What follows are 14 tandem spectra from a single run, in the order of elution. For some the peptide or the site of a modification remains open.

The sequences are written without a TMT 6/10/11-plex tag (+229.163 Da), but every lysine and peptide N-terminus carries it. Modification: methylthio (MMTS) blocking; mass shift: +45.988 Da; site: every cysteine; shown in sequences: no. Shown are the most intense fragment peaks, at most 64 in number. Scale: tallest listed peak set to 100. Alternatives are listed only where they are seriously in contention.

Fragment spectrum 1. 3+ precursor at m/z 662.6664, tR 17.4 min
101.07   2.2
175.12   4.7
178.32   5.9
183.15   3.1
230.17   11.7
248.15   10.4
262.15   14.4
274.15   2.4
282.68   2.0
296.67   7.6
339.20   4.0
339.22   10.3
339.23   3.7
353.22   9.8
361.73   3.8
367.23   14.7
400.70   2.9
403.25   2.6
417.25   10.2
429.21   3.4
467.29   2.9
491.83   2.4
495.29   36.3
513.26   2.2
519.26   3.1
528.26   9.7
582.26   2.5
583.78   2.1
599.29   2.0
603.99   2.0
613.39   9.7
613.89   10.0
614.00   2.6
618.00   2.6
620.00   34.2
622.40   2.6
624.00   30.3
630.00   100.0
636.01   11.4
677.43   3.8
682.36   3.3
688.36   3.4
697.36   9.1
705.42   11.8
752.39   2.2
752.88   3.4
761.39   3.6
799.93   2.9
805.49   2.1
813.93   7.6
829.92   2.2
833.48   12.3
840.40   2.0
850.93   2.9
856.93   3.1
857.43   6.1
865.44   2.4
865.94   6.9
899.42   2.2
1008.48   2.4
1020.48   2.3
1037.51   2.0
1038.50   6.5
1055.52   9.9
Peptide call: HQPLQPTGPSS[+79.9663]RESR, 0.50; else HQPLQPTGPS[+79.9663]SRESR, 0.45
Too few site-determining ions to place the modification firmly.
Peak labels (first sequence):
101.07 Imm-Q
175.12 y1
230.17 intact tag
248.15 b2++
262.15 y2
274.15 y4++
296.67 b3++
339.20 int(QPL)
339.23 a1
353.22 b4++
367.23 b1
400.70 y7-H3PO4++
417.25 b5++
429.21 y8-H3PO4++
467.29 a2
495.29 b2
528.26 y10-H3PO4++
630.00 parent-H3PO4+++
677.43 a4
697.36 y13-H3PO4++
705.42 b4
761.39 y14-H3PO4++
805.49 a5
813.93 b13-H3PO4++
833.48 b5
857.43 y8-H3PO4
1055.52 y10-H3PO4

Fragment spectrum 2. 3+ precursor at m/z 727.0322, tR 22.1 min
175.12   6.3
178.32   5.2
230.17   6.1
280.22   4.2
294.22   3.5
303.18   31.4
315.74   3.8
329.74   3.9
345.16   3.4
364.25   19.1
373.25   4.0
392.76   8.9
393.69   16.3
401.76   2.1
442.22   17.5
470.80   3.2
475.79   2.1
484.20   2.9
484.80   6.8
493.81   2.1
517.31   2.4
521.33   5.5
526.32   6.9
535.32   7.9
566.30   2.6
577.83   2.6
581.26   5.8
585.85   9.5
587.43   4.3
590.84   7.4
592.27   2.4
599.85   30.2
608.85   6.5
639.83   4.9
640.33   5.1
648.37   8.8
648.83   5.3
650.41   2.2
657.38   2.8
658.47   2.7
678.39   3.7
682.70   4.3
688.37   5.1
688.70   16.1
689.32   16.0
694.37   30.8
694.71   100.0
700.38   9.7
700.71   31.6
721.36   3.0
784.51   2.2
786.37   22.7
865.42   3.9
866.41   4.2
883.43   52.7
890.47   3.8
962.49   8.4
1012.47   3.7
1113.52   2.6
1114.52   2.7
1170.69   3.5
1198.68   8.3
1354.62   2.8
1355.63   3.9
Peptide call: KASGPST[+79.9663]Q[+0.9840]PPPSSDGAR, 0.90
Peak labels:
175.12 y1
230.17 intact tag
294.22 b1++
303.18 y3
329.74 b2++
345.16 y7++
364.25 b3-H2O++
373.25 b3++
392.76 b4-H2O++
393.69 y8++
401.76 b4++
442.22 y9++
484.20 int(PPSSD)
484.80 b6-H2O++
493.81 b6++
535.32 b7-H3PO4++
581.26 int(PPPSSD)
587.43 b1
592.27 y6
599.85 b8-H3PO4++
639.83 b8-H2O++
640.33 b8-H2O++ isotope
648.37 b9-H3PO4++
648.83 b8++
658.47 b2
689.32 y7
694.37 parent-H3PO4+++
784.51 b4-H2O
786.37 y8
865.42 y9-H2O
866.41 y9-NH3
883.43 y9
1012.47 y10
1198.68 b8-H3PO4

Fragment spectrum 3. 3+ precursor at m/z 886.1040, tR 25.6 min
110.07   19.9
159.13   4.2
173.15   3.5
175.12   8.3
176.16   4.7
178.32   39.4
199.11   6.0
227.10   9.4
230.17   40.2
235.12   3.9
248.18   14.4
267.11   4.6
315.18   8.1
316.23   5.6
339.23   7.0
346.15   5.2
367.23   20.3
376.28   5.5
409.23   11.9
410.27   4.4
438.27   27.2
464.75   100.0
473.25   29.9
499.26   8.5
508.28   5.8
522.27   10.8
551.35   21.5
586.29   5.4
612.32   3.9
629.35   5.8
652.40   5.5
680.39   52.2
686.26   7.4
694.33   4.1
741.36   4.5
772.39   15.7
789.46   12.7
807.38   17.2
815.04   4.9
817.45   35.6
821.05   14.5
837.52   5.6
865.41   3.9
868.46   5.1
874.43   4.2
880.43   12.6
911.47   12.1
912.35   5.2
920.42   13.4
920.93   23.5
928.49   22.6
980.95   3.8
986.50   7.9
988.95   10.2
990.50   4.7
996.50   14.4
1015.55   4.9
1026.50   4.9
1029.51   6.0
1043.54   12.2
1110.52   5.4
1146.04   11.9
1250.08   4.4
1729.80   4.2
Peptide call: HALEHPEPESEQN[+0.9840]GLERPGSGR, 0.98
Peak labels:
110.07 Imm-H
175.12 y1
199.11 int(PE-CO)
227.10 int(PE)
230.17 intact tag
235.12 int(HP)
267.11 int(EH)
315.18 y6++
339.23 a1
367.23 b1
409.23 b5++
410.27 a2
438.27 b2
464.75 y9++
473.25 y5
522.27 b7++
551.35 b3
586.29 y11++
612.32 y6-NH3
629.35 y6
652.40 a4
680.39 b4
686.26 int(PESEQN[+0.9840])
694.33 y13++
741.36 y7-NH3
789.46 a5
817.45 b5
880.43 parent-NH3+++
911.47 y9-NH3
920.42 y17++
920.93 y17++ isotope
928.49 y9
988.95 y18++
1015.55 a7
1026.50 y10-NH3
1043.54 b7

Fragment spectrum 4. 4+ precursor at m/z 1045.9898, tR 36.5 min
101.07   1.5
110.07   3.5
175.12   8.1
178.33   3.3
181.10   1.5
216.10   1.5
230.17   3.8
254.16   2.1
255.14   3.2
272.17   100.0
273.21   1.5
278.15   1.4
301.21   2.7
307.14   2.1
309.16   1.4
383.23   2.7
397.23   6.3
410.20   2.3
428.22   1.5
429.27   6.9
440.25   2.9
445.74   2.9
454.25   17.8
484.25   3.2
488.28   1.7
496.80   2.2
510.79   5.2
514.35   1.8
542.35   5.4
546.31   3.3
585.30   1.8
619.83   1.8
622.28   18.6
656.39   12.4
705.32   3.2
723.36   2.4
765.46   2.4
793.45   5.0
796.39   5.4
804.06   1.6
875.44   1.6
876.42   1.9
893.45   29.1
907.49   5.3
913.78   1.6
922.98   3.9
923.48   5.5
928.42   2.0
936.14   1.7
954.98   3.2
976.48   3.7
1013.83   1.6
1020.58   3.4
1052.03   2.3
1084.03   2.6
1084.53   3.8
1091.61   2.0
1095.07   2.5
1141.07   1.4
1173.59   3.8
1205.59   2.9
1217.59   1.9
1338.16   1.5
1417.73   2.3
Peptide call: AQINHNIAM[+15.9949]QN[+0.9840]GRVDGSNLEGGSQQGPS[+79.9663]TPPNTPDPR, 0.70; else AQINHNIAM[+15.9949]QNGRVDGSNLEGGSQQGPST[+79.9663]PPNTPDPR with an M+1 precursor, 0.10
Peak labels (first sequence):
101.07 Imm-Q
110.07 Imm-H
175.12 y1
216.10 int(SQ)
230.17 intact tag
254.16 y2-H2O
255.14 y2-NH3
272.17 y2
273.21 a1
301.21 b1
309.16 int(PPN)
397.23 b5++
410.20 int(TPPN)
428.22 int(N[+0.9840]GRV)
429.27 b2
445.74 b6-NH3++
454.25 b6++
484.25 y4
510.79 b7++
514.35 a3
542.35 b3
546.31 b8++
585.30 y5
619.83 b9++
622.28 int(PPNTPD)
656.39 b4
765.46 a5
793.45 b5
796.39 y7
875.44 y8-H2O
876.42 y8-NH3
893.45 y8
907.49 b6
954.98 b15++
976.48 y9-H2O
1020.58 b7
1084.03 b18++
1084.53 b18++ isotope
1091.61 b8
1217.59 y12-H3PO4
1417.73 b11-CH4SO

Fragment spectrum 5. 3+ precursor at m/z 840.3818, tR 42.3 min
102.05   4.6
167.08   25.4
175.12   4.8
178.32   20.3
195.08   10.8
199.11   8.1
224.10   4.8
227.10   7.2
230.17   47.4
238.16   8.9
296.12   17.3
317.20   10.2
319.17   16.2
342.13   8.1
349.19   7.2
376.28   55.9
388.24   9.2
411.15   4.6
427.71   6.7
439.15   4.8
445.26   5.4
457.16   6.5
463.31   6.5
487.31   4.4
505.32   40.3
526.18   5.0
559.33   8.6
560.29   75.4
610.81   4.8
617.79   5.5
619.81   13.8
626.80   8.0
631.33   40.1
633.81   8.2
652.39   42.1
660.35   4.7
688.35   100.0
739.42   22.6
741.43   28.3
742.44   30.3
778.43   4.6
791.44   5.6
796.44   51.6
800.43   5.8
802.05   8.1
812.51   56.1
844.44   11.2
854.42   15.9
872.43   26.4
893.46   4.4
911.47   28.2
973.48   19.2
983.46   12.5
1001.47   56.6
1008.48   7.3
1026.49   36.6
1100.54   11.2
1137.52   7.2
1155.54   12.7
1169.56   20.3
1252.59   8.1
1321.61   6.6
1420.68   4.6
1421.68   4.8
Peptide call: SAGDAGPSEVS[+79.9663]PEDDGSFQ[+0.9840]K, 0.90
Peak labels:
102.05 Imm-E
199.11 int(PE-CO)
227.10 int(PE)
230.17 intact tag
317.20 b1
342.13 int(PED)
376.28 y1
388.24 b2
445.26 b3
457.16 int(PEDD)
487.31 y2-H2O
505.32 y2
560.29 b4
617.79 y9-H2O++
626.80 y9++
631.33 b5
652.39 y3
660.35 a6
688.35 b6
739.42 y4
778.43 y5-H2O
796.44 y5
844.44 a8
854.42 b8-H2O
872.43 b8
893.46 y6-H2O
911.47 y6
973.48 a9
983.46 b9-H2O
1001.47 b9
1008.48 y7-H2O
1026.49 y7
1100.54 b10
1137.52 y8-H2O
1155.54 y8
1169.56 b11-H3PO4
1252.59 y9
1321.61 y10-H3PO4
1420.68 y11-H3PO4
1421.68 y11-H3PO4 isotope

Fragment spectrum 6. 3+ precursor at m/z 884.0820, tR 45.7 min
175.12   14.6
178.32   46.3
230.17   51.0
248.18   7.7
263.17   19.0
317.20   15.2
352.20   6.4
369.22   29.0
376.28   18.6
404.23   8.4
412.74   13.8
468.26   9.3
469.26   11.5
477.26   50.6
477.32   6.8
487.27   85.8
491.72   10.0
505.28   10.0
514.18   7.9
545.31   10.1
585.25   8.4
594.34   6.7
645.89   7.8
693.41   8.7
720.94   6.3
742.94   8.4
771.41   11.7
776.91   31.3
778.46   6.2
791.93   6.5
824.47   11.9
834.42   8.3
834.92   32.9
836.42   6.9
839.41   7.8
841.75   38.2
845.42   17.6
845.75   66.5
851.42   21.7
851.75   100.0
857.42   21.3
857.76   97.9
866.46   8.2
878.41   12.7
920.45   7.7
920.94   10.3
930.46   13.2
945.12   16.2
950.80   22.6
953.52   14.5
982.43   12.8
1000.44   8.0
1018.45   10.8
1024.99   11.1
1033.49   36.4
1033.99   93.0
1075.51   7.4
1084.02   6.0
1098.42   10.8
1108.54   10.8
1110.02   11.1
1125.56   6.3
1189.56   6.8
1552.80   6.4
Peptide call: SST[+79.9663]PEGN[+0.9840]DVAGSLGDEGLERPPR, 0.90
Peak labels:
175.12 y1
230.17 intact tag
263.17 y4++
317.20 b1
352.20 y3-NH3
369.22 y3
404.23 b2
412.74 y7++
468.26 y8-H2O++
477.26 y8++
487.27 b3-H3PO4
514.18 int(PEGN[+0.9840]D)
585.25 b3
776.91 y15++
824.47 y7
834.42 y16++
851.42 parent-H3PO4+++
920.45 y18++
920.94 y18++ isotope
953.52 y8
1000.44 b8-H3PO4
1024.99 y20-NH3++
1033.49 y20++
1098.42 b8
1108.54 y10-NH3
1125.56 y10
1189.56 b22-H3PO4++
1552.80 y15

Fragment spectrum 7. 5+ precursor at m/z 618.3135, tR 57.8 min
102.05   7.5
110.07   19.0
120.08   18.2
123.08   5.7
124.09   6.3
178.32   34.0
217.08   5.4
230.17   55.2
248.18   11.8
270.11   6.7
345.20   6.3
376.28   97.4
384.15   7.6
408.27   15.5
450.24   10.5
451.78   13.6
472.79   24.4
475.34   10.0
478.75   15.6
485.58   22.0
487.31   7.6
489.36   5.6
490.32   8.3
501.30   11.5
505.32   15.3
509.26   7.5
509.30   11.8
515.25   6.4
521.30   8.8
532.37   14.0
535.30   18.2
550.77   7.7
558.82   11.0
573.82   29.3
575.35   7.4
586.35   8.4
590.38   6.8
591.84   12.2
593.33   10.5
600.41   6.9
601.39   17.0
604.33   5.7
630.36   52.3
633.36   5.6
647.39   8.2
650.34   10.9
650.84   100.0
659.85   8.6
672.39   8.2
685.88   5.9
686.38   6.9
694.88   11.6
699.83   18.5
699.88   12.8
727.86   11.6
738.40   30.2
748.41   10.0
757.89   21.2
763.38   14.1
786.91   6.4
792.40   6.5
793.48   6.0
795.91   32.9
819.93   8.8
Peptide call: N[+0.9840]KLEGDS[+79.9663]DVDSELEDRVDGVK, 0.90
Peak labels:
102.05 Imm-E
217.08 int(SE)
230.17 intact tag
345.20 b1
376.28 y1
408.27 b3++
451.78 y6++
472.79 b4++
475.34 y2
501.30 b5++
509.30 y7++
532.37 y3
558.82 b6++
573.82 y8++
593.33 b7-H3PO4++
630.36 y9++
647.39 y4
650.84 b8-H3PO4++
685.88 y10-H2O++
686.38 y10-H2O++ isotope
694.88 y10++
699.83 b8++
738.40 y11++
757.89 b10-H3PO4++
786.91 y12-H2O++
795.91 y12++

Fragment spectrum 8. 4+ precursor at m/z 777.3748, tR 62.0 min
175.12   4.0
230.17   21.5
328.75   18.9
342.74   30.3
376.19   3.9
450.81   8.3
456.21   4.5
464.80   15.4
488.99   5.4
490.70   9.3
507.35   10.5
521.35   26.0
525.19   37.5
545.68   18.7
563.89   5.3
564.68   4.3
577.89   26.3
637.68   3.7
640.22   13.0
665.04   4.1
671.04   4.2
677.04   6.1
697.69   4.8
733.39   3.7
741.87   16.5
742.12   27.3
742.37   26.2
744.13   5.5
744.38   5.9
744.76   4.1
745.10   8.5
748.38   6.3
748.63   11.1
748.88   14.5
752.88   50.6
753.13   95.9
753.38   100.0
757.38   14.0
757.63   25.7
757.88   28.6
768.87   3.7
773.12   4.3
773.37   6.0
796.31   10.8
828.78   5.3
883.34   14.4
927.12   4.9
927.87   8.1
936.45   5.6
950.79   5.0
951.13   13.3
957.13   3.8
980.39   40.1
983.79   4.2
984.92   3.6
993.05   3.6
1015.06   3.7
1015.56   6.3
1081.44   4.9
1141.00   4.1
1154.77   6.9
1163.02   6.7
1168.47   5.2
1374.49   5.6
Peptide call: PKPFIIPGRTS[+79.9663]GCSTPSGVDCGSGR, 0.70; else PKPFIIPGRT[+79.9663]SGCSTPSGVDCGSGR, 0.25
Too few site-determining ions to place the modification firmly.
Peak labels (first sequence):
175.12 y1
230.17 intact tag
342.74 b2++
376.19 y4
456.21 int(PSGVD)
464.80 b4++
488.99 b9+++
490.70 y10++
521.35 b5++
525.19 y5
577.89 b6++
640.22 y6
752.88 parent-H3PO4++++
753.13 parent-H3PO4++++ isotope
753.38 parent-H3PO4++++ 2nd isotope
773.12 parent-NH3++++
773.37 parent-NH3++++ isotope
796.31 y8
883.34 y9
927.87 y19-H3PO4++
980.39 y10
1015.06 b15-H3PO4++
1015.56 b15-H3PO4++ isotope
1081.44 y11
1154.77 b6
1163.02 y23-H3PO4++
1168.47 y12
1374.49 y14

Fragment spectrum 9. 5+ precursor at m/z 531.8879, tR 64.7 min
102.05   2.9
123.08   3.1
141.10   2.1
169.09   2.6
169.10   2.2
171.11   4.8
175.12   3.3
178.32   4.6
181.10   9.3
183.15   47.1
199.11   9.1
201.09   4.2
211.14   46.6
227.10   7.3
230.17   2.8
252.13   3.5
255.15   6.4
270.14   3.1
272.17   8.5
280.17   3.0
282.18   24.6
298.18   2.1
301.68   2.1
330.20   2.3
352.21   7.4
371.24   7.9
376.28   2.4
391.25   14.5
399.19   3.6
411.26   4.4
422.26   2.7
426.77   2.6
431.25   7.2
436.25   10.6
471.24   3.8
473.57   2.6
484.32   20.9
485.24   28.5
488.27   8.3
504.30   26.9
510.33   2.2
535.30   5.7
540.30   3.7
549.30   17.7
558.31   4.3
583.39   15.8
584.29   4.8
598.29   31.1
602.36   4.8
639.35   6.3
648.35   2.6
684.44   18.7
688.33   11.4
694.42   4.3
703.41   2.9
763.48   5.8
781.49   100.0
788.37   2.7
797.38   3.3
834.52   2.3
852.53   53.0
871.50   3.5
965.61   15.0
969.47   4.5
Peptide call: RFS[+79.9663]TPAPQ[+0.9840]PTAEPLAPTVLVPR, 0.90
Peak labels:
102.05 Imm-E
141.10 int(PA-CO)
169.10 int(PA)
171.11 int(TP-CO)
175.12 y1
181.10 int(TP-H2O)
183.15 int(PL-CO)
199.11 int(TP)
201.09 int(AE)
211.14 int(PL)
227.10 int(PQ[+0.9840])
230.17 intact tag
252.13 int(TPA-H2O)
255.15 y2-NH3
270.14 int(TPA)
272.17 y2
280.17 int(PTV-H2O)
282.18 int(PLA)
298.18 int(PTV)
301.68 b3-H3PO4++
352.21 b4-H3PO4++
371.24 y3
391.25 y7++
399.19 int(Q[+0.9840]PTA)
411.26 int(PTVL)
426.77 y8++
436.25 b6-H3PO4++
484.32 y4
485.24 b6++
510.33 int(PTVLV)
549.30 b8-H3PO4++
583.39 y5
598.29 b8++
602.36 b3-H3PO4
648.35 b10-H3PO4++
684.44 y6
688.33 b10-H2O++
703.41 b4-H3PO4
763.48 y7-H2O
781.49 y7
788.37 b12-H2O++
797.38 b12++
834.52 y8-H2O
852.53 y8
871.50 b6-H3PO4
965.61 y9
969.47 b6

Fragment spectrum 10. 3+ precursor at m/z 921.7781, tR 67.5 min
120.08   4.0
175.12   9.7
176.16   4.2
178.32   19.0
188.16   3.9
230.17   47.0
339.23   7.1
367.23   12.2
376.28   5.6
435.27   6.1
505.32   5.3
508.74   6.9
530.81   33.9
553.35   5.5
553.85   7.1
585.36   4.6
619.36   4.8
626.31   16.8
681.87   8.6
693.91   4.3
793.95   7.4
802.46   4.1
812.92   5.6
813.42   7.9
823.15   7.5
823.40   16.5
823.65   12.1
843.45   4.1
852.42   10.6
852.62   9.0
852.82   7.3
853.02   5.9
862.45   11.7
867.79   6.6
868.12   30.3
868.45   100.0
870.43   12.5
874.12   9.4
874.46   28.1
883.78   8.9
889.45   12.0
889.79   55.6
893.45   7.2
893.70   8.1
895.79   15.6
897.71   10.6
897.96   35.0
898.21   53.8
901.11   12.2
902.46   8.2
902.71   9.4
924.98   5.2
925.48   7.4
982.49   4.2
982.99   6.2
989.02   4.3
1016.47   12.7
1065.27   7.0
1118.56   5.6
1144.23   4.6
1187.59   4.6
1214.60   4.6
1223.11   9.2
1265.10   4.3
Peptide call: HSGDFGADAQGAM[+15.9949]S[+79.9663]KALELFR with an M+1 precursor, 0.35; else HSGDFGADAQ[+0.9840]GAM[+15.9949]S[+79.9663]KALELFR, 0.20
The 1 Da shift has two readings: isotope or deamidation.
Peak labels (first sequence):
120.08 Imm-F
175.12 y1
230.17 intact tag
339.23 a1
367.23 b1
435.27 y3
508.74 b8++
553.35 y7++
553.85 y7++ isotope
626.31 b4
1016.47 b8

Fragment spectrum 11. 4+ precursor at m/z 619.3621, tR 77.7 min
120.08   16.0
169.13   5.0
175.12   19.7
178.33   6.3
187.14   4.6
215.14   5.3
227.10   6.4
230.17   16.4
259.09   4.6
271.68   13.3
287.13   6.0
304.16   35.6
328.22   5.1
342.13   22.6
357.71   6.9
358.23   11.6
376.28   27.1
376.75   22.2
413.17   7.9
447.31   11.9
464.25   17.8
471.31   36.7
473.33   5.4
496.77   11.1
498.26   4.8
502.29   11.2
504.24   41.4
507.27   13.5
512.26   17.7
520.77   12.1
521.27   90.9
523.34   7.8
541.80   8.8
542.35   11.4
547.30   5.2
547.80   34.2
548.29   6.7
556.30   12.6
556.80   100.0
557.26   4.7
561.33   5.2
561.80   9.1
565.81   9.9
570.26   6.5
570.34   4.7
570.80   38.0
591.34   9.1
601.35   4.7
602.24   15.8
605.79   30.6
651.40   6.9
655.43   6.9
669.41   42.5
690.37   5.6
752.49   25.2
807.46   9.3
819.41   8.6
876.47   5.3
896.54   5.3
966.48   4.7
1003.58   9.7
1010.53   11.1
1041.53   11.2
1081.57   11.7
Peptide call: QIPTPEDAVTILAGSPLS[-18.0106]PK, 0.90
Peak labels:
230.17 intact tag
271.68 y3++
328.22 y4++
342.13 int(PED)
358.23 b1
376.28 y1
376.75 y5++
413.17 int(PEDA)
471.31 b2
473.33 y2
542.35 y3
651.40 b4-H2O
655.43 y4
669.41 b4
752.49 y5
896.54 y7
1010.53 b7
1081.57 b8

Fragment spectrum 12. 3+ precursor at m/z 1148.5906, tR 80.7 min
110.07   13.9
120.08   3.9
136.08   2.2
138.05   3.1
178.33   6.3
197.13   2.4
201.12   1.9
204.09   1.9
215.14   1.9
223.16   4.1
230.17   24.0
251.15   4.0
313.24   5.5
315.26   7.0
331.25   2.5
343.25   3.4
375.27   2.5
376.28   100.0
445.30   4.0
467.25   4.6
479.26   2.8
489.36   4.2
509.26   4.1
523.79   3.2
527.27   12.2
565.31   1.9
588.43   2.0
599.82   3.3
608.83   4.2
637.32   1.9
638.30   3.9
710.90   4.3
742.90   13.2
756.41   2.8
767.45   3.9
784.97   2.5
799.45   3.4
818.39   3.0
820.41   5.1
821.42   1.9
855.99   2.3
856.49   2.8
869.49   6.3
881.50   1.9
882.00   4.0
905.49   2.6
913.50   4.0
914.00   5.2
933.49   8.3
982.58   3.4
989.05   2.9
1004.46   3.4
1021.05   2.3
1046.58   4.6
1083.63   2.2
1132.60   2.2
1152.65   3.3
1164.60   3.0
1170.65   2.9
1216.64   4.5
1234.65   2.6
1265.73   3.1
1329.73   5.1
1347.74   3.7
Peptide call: IM[+15.9949]SENLLTSIHILN[+0.9840]VDTADIGEYQCK with an M+2 precursor, 0.65; else IM[+15.9949]SENLLTSIHILNVDTADIGEYQCK with an M+3 precursor, 0.25
The 1 Da shift has two readings: isotope or deamidation.
Peak labels (first sequence):
110.07 Imm-H
136.08 Imm-Y
197.13 int(LT-H2O)
201.12 int(SI)
215.14 int(LT)
223.16 int(IH-CO)
230.17 intact tag
251.15 int(IH)
315.26 a1
343.25 b1
376.28 y1
479.26 int(HILN[+0.9840])
742.90 b11++
756.41 b5-CH4SO
799.45 b12++
820.41 b5
855.99 b13++
856.49 b13++ isotope
869.49 b6-CH4SO
905.49 a6
913.50 b14++
914.00 b14++ isotope
933.49 b6
982.58 b7-CH4SO
1046.58 b7
1083.63 b8-CH4SO
1170.65 b9-CH4SO
1216.64 b9-H2O
1234.65 b9
1329.73 b10-H2O
1347.74 b10

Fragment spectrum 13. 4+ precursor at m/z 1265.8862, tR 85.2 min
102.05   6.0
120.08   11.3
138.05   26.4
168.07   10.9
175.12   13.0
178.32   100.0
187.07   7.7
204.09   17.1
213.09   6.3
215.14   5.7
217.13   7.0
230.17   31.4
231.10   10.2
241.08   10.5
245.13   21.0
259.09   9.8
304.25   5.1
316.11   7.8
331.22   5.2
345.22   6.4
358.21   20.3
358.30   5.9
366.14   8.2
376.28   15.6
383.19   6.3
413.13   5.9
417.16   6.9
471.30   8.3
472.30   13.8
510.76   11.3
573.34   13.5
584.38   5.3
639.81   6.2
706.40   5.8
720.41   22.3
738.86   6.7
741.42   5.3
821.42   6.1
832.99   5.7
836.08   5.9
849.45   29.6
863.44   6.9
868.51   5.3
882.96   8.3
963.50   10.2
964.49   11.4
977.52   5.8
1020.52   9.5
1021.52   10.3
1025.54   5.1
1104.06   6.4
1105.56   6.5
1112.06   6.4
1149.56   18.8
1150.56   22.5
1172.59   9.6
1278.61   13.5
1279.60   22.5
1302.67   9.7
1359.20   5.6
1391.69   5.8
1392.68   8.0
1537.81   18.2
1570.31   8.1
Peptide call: EITFENGEELTEEGLPFLILFHM[+15.9949]KDDTESLEIFQNEVAR with an M+3 precursor, 0.80
Peak labels:
102.05 Imm-E
120.08 Imm-F
175.12 y1
230.17 intact tag
316.11 int(GEE)
331.22 a1
345.22 y3
358.21 int(LPF)
417.16 int(TEEG)
471.30 int(LPFL)
472.30 b2
573.34 b3
584.38 int(PFLIL)
720.41 b4
849.45 b5
863.44 y7
963.50 b6
1020.52 b7
1021.52 b7 isotope
1105.56 y9
1149.56 b8
1278.61 b9
1391.69 b10

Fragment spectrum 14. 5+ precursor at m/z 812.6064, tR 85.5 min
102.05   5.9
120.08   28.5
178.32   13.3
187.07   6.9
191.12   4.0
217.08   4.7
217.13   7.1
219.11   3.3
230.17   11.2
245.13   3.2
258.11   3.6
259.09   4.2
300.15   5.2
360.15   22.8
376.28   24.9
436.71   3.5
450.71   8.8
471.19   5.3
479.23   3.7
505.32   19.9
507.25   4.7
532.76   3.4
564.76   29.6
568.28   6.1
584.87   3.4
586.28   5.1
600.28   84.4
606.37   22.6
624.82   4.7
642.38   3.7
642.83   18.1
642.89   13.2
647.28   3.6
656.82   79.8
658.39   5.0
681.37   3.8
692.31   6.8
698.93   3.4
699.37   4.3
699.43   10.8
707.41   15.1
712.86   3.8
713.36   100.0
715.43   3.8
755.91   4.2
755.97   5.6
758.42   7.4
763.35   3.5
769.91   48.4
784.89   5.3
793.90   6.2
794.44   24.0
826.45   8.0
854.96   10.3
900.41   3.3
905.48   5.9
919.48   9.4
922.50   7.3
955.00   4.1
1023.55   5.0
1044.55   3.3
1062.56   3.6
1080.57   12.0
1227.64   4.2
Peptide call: AM[+15.9949]EDAHLDAILILGEAFASEEPFDFGTQSTTEK with an M+1 precursor, 0.99
Peak labels:
102.05 Imm-E
120.08 Imm-F
187.07 int(DA)
191.12 int(AF-CO)
217.08 int(SE)
217.13 int(PF-CO)
219.11 int(AF)
230.17 intact tag
245.13 int(PF)
258.11 int(GEA)
259.09 int(EE)
300.15 int(LDA)
360.15 int(PFD)
376.28 y1
450.71 b6++
505.32 y2
507.25 b7++
564.76 b8++
600.28 b9++
606.37 y3
656.82 b10++
692.31 b4
707.41 y4
713.36 b11++
763.35 b5
769.91 b12++
784.89 y12-H2O++
793.90 y12++
794.44 y5
826.45 b13++
854.96 b14++
900.41 b6
905.48 y6-NH3
919.48 b15++
922.50 y6
955.00 b16++
1023.55 y7
1062.56 y8-H2O
1080.57 y8
1227.64 y9

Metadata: In terms of species, the sample is from Mus musculus. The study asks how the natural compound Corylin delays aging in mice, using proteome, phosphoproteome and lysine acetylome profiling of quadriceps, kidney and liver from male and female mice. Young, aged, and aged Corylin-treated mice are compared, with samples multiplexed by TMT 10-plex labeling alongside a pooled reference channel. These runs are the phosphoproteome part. The sample: strain: C57BL/6J; material: quadriceps muscle; extract: TiO2 phosphopeptide enrichment (acetyl-lysine flow-through); sex: male; mixed groups: young, aged, aged + Corylin, pooled reference. The peptides come from proteins digested with trypsin. Instrument = Orbitrap Fusion Lumos.